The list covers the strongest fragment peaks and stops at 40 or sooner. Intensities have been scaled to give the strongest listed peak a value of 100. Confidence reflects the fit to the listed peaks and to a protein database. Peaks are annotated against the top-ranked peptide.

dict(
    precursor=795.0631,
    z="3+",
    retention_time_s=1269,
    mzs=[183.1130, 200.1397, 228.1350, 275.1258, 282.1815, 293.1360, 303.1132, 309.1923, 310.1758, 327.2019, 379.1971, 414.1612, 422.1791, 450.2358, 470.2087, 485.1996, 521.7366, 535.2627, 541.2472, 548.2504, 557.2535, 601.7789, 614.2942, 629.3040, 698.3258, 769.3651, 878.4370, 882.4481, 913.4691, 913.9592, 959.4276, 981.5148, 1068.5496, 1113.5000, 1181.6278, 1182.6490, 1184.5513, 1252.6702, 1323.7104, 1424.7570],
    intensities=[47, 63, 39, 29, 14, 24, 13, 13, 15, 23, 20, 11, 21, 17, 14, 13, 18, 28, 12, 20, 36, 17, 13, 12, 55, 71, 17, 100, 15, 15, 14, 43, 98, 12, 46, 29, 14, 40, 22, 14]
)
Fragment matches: y4 = 541.2472; y10^2+ = 601.7789; b4 = 485.1996; b6 +QR = 769.3651; b10 = 1181.6278; y10-H2O = 1184.5513; b12-NH3 = 1424.7570; b16-NH3^2+ = 913.4691
Proposed peptide: YASYQRGLNKFLASWGYAC(+57.02)K 60%
Neutral mass: 2382.167 Da

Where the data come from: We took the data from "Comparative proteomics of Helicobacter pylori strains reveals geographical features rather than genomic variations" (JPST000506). Sample details: organism: Helicobacter pylori. Digestion was done with trypsin.